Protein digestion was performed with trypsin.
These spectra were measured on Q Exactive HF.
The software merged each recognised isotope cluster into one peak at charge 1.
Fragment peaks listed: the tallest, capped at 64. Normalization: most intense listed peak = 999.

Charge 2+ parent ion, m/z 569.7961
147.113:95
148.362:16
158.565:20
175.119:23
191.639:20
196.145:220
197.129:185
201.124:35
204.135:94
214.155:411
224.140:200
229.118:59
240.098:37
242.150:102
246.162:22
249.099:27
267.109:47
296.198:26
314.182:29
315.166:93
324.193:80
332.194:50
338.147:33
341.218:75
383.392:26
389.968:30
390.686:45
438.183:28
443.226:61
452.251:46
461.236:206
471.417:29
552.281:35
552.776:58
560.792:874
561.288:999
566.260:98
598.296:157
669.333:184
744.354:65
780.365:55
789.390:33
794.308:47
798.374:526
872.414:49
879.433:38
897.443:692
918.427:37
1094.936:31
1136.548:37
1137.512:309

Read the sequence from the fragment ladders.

In neutral form, the 2+ precursor at m/z 569.7961 has a mass of 1137.578 Da.

y ions, from the C-terminus, starting at water plus a proton (19.018):
y1 147.113: +128.095 = K
y2 204.135: +57.022 = G
y3 332.194: +128.059 = Q
y4 461.236: +129.042 = E
y5 598.296: +137.060 = H
y6 669.333: +71.037 = A
y7 798.374: +129.041 = E
y8 897.443: +99.069 = V
MH+ minus the last y ion: 241.14 = a gap that fits L/I + Q (order open)

b ladder from the N-terminus, baseline proton = 1.007:
b2 242.150: +241.143 = a gap that fits L/I + Q (order open)
b3 341.218: +99.068 = V

From these steps alone: {241.143}VEAHEQGK.

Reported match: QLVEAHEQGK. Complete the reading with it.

241.143 = QL (calculated 241.143)
Peptide mass: 1137.578 Da (calculated).

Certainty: 99%
Matched peaks:
m/z 147.11: y1
m/z 201.12: internal VE-CO
m/z 204.14: y2
m/z 214.16: a2
m/z 224.14: b2-H2O
m/z 229.12: internal VE
m/z 242.15: b2
m/z 249.10: internal HE-H2O
m/z 267.11: internal HE
m/z 314.18: y3-H2O
m/z 315.17: y3-NH3
m/z 324.19: b3-NH3
m/z 332.19: y3
m/z 338.15: internal EAH
m/z 341.22: b3
m/z 390.69: y7-H2O++
m/z 443.23: y4-H2O
m/z 452.25: b4-H2O
m/z 461.24: y4
m/z 560.79: precursor-H2O++
m/z 561.29: precursor-NH3++
m/z 598.30: y5
m/z 669.33: y6
m/z 780.37: y7-H2O
m/z 789.39: b7-H2O
m/z 798.37: y7
m/z 879.43: y8-H2O
m/z 897.44: y8
m/z 918.43: b8-NH3